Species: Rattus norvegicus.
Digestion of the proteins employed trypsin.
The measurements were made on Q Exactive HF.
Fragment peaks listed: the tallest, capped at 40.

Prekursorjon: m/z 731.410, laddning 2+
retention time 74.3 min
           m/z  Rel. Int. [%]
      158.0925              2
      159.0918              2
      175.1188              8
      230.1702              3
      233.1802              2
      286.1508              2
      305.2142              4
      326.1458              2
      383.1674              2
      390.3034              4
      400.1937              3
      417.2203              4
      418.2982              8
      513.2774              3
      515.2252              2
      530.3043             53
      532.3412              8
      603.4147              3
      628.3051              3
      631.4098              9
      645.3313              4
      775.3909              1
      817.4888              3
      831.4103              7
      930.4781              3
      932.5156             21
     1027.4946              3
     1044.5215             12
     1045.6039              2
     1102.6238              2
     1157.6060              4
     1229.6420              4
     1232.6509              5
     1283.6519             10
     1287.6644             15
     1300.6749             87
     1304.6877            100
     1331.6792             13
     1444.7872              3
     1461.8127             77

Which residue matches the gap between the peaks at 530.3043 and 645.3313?
The gap is 115.0270, which matches aspartate (D), residue mass 115.0269.

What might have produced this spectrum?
{"[TMTpro]-LNVWDIGGQR": "confident, 99%"}

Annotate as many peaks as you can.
{"175.1188": "y1", "417.2203": "y4", "530.3043": "y5", "645.3313": "y6", "831.4103": "y7", "930.4781": "y8", "1044.5215": "y9", "418.2982": "b1", "532.3412": "b2", "631.4098": "b3", "817.4888": "b4", "932.5156": "b5", "1045.6039": "b6", "1102.6238": "b7", "158.0925": "y1-NH3", "286.1508": "y2-NH3", "400.1937": "y4-NH3", "513.2774": "y5-NH3", "628.3051": "y6-NH3", "1027.4946": "y9-NH3", "390.3034": "a1", "603.4147": "a3", "1461.8127": "precursor", "515.2252": "internal NVWD", "159.0918": "imm. W", "305.2142": "intact tag"}

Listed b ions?
b1, b2, b3, b4, b5, b6 and b7.